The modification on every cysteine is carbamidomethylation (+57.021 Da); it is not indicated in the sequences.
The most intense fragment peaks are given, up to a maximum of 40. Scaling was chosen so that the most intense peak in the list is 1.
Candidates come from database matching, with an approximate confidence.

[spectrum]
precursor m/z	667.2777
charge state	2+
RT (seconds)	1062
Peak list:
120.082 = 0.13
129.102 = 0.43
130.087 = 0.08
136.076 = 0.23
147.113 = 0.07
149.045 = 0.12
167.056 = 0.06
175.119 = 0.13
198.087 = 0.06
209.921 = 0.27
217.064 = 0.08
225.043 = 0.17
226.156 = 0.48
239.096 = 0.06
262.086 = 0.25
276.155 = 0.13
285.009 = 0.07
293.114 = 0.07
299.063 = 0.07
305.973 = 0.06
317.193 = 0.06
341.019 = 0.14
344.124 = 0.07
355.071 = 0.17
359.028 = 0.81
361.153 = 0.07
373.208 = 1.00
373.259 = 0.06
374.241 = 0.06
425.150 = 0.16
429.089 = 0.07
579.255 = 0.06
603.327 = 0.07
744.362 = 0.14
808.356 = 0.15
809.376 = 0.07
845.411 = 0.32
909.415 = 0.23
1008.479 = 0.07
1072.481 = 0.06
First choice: M[Oxidation]NYTTQM[Oxidation]DAAR [firm, 99%]
Modified residues: oxidation on M1 and oxidation on M7
Formula: C52H84N16O21S2
Theoretical neutral mass: 1332.5438 Da
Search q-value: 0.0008
From protein: Phosphomethylpyrimidine synthase (thiC, Q186R0)
Protein positions: 1-11
Organism: Clostridioides difficile
Order not fixed by the main ion series: M1-N2, T5-Q6, M7-D8
Peak labels: y8-CH4SO (845.411); b2 (262.086); y8 (909.415); imm Y (136.076); b3 (425.150); y7 (808.356); y7-CH4SO (744.362); y1 (175.119); y9-CH4SO (1008.479); b3-CH4SO (361.153); y9 (1072.481); b2-CH4SO (198.087); y3 (317.193); y5 (579.255)

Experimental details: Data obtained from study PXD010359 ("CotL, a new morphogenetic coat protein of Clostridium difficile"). The sample under study is from Clostridioides difficile 630. Experimental condition: strain: 630; material: spores; extract: total spore proteins, urea 8 M. Proteolytic enzyme: trypsin. Fragmentation was carried out by HCD, with Q Exactive HF as the instrument.